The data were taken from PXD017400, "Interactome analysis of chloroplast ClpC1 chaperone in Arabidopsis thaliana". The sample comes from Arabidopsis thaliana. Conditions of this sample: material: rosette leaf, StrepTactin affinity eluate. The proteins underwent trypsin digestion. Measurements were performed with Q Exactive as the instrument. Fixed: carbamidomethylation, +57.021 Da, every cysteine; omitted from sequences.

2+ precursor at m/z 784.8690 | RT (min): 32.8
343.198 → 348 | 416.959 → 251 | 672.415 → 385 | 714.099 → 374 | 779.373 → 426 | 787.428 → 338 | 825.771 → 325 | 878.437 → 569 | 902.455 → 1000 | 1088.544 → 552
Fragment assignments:
y6 672.415
y7 787.428
y8 902.455
y9 1088.544
Matches: {"YSETWDDGVLIDR": 0.90}
Modifications: none; Elemental formula: C69H101N17O25; Monoisotopic mass: 1567.7155 Da; Precursor error: +5.1 ppm; Measured neutral mass: 1567.723 Da; Residues whose order the peaks leave open: Y1-T4, G8-R13